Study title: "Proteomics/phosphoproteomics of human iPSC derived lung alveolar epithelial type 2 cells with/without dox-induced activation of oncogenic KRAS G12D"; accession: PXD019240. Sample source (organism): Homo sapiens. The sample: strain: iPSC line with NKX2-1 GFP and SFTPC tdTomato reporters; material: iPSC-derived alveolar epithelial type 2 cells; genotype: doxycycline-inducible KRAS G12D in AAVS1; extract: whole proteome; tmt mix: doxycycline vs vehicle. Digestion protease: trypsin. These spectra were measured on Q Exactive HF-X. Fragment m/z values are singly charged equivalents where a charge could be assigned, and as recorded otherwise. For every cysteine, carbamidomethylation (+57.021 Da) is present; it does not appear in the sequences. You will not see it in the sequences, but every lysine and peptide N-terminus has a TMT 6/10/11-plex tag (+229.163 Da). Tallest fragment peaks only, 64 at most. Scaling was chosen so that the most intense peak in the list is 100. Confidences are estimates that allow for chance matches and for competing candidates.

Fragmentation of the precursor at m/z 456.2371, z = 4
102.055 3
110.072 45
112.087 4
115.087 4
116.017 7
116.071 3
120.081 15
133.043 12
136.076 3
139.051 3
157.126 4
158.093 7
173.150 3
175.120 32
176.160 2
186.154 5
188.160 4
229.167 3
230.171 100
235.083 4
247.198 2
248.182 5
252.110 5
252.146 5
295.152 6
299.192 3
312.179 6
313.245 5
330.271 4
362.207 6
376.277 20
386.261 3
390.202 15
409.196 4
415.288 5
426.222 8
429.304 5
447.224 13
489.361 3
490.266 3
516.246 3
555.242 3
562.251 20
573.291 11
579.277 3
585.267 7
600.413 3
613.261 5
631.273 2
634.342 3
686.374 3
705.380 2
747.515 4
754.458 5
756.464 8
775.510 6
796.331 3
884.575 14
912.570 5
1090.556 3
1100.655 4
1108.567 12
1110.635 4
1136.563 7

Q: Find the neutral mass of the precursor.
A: Applying (m/z − 1.00728) × 4 yields 1820.919 Da.

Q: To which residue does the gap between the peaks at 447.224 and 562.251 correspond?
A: Between the peaks lies a gap of 115.027, matching aspartate (D), for which the residue mass is 115.027.

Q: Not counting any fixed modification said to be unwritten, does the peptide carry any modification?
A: None.

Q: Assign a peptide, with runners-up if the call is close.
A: CGDCGKIFNHR
Match probability: 0.99

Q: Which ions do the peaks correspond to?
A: y1 = 175.120, y2 = 312.179, y3 = 426.222, y4 = 573.291, y5 = 686.374, y7 = 1100.655, b1 = 390.202, b2 = 447.224, b3 = 562.251, b6 = 1136.563, y1-NH3 = 158.093, y2-NH3 = 295.152, y3-NH3 = 409.196, a1 = 362.207, a6 = 1108.567, imm. H = 110.072, imm. R-NH3 = 112.087, imm. F = 120.081, imm. C(cam) = 133.043, whole tag = 230.171

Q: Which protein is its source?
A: Zinc finger protein 597 (ZNF597, Q96LX8), residues 186 to 196.

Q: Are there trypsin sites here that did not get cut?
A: The sequence shows 1: after K6.

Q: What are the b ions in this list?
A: b1, b2, b3 and b6.